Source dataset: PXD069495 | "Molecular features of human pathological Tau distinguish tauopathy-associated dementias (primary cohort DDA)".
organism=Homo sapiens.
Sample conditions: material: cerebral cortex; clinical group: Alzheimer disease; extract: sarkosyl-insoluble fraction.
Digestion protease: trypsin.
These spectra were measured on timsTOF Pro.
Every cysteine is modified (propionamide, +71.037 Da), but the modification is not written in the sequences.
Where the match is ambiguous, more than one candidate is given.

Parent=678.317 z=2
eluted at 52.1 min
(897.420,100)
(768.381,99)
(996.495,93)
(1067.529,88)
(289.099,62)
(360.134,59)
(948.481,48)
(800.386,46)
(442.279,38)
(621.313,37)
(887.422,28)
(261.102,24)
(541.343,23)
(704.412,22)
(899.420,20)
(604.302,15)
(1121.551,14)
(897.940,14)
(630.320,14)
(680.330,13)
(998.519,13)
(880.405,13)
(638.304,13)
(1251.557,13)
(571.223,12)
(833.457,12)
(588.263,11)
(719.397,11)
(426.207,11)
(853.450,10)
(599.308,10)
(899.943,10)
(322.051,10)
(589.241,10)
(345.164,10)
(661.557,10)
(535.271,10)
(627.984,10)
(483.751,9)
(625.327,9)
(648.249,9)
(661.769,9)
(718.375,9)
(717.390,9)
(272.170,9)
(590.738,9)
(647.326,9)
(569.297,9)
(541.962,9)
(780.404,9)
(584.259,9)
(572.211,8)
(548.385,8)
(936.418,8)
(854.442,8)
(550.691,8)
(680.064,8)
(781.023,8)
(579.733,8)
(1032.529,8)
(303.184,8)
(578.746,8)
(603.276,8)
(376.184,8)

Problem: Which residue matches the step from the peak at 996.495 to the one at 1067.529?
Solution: The interval measures 71.034 and matches alanine (A), residue mass 71.037.

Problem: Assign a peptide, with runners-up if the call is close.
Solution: NCAVEFNFGQR
Confidence: very high

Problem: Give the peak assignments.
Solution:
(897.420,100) y7
(768.381,99) y6
(996.495,93) y8
(1067.529,88) y9
(289.099,62) b2
(360.134,59) b3
(948.481,48) ?
(800.386,46) ?
(442.279,38) ?
(621.313,37) y5
(887.422,28) ?
(261.102,24) a2
(541.343,23) ?
(704.412,22) ?
(899.420,20) ?
(604.302,15) ?
(1121.551,14) ?
(897.940,14) ?
(630.320,14) ?
(680.330,13) ?
(998.519,13) ?
(880.405,13) y7-NH3
(638.304,13) ?
(1251.557,13) ?
(571.223,12) b5-NH3
(833.457,12) ?
(588.263,11) ?
(719.397,11) ?
(426.207,11) ?
(853.450,10) ?
(599.308,10) ?
(899.943,10) ?
(322.051,10) ?
(589.241,10) ?
(345.164,10) ?
(661.557,10) ?
(535.271,10) ?
(627.984,10) ?
(483.751,9) ?
(625.327,9) ?
(648.249,9) ?
(661.769,9) ?
(718.375,9) ?
(717.390,9) ?
(272.170,9) ?
(590.738,9) ?
(647.326,9) ?
(569.297,9) ?
(541.962,9) ?
(780.404,9) ?
(584.259,9) ?
(572.211,8) ?
(548.385,8) ?
(936.418,8) ?
(854.442,8) ?
(550.691,8) ?
(680.064,8) ?
(781.023,8) ?
(579.733,8) ?
(1032.529,8) ?
(303.184,8) ?
(578.746,8) ?
(603.276,8) ?
(376.184,8) y6-NH3++

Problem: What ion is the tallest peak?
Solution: Peak m/z 897.420 -> y7: the last 7 residues (EFNFGQR), charge 1+.

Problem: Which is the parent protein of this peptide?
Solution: Heterogeneous nuclear ribonucleoprotein U-like protein 1 (HNRNPUL1, Q9BUJ2), residues 376 to 386.